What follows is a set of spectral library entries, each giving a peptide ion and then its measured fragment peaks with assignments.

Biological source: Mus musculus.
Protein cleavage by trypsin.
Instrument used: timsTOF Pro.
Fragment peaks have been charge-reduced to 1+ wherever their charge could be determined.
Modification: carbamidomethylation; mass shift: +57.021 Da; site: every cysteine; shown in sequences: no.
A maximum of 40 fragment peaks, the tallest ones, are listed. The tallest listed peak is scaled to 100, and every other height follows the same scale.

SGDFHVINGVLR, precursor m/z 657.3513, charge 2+
338.144, 2
405.225, 1
444.290, 2 "y4"
484.324, 3
516.219, 8 "a5"
544.213, 12 "b5"
544.310, 2
556.368, 1
558.334, 6 "y5"
590.331, 2
618.869, 1
643.282, 9 "b6"
648.341, 6 "parent-18^2+"
652.413, 3
660.377, 2
671.418, 24 "y6"
682.389, 1
703.334, 1
751.431, 3
762.354, 3
770.487, 20 "y7"
773.467, 2
834.394, 2
864.501, 2
864.978, 1
865.517, 1
902.490, 2
907.544, 13 "y8"
977.601, 2
1026.500, 2 "b10"
1048.636, 3
1054.615, 7 "y9"
1169.635, 5 "y10"
1185.699, 2
1202.607, 5
1225.638, 1
1296.715, 7
1298.572, 2
1313.694, 100 "parent"
1314.126, 2
Conf.: 0.99